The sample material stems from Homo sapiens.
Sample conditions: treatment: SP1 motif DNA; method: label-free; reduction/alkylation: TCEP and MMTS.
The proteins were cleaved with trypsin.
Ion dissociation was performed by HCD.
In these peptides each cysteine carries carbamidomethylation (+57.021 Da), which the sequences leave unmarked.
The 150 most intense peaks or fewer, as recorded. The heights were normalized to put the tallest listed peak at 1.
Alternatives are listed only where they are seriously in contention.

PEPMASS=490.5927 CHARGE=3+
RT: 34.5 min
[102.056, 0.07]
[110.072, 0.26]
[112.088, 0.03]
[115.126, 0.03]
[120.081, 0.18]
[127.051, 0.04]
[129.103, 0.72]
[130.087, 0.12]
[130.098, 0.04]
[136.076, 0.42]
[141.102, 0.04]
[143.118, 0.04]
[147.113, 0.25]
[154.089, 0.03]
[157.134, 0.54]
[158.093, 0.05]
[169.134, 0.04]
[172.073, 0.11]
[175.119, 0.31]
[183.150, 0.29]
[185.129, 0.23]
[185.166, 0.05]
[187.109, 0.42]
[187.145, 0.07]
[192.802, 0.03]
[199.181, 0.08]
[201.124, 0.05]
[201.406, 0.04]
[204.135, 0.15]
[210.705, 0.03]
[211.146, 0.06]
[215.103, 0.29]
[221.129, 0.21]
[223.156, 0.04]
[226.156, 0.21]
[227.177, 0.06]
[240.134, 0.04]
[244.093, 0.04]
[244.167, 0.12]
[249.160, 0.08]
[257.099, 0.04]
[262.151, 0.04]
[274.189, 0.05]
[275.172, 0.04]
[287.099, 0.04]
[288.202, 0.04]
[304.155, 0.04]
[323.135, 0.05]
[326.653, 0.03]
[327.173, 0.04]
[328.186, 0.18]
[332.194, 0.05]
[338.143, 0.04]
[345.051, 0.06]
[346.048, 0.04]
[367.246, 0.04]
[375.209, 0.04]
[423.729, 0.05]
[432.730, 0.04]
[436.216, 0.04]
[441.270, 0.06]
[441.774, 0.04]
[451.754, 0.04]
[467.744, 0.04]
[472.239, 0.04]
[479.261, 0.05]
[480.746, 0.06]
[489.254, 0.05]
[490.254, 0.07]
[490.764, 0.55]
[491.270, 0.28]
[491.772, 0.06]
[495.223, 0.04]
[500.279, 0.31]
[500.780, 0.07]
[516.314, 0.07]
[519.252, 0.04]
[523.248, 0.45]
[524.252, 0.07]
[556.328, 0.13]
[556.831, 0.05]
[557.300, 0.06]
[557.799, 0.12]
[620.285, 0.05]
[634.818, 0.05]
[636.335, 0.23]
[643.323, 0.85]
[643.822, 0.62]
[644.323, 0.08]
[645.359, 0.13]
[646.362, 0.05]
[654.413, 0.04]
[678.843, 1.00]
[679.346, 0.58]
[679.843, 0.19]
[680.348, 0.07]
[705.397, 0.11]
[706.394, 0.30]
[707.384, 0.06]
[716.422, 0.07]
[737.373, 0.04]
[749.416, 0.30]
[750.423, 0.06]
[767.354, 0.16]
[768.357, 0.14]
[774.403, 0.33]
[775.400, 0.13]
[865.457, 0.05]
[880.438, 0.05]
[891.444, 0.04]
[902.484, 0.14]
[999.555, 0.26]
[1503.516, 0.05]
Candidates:
1. LAGDNPKEEEVLR 99%
Precursor error: +2.8 ppm
Source protein: Methylcytosine dioxygenase TET3 (TET3, O43151)
Peak identities: 102.056 = E immonium; 112.088 = R-17 immonium; 157.134 = a2; 158.093 = y1-17; 175.119 = y1; 185.129 = b2; 244.093 = internal AGD; 287.099 = internal GDN; 288.202 = y2; 451.754 = y7(2+); 500.279 = y8(2+); 500.780 = y8(2+) 13C; 516.314 = y4; 557.300 = y9(2+); 634.818 = y11-17(2+); 643.323 = y11(2+); 643.822 = y11(2+) 13C; 644.323 = y11(2+) 13C2; 645.359 = y5; 646.362 = y5 13C; 678.843 = y12(2+); 679.346 = y12(2+) 13C; 679.843 = y12(2+) 13C2; 680.348 = y12(2+) 13C3; 774.403 = y6; 775.400 = y6 13C; 999.555 = y8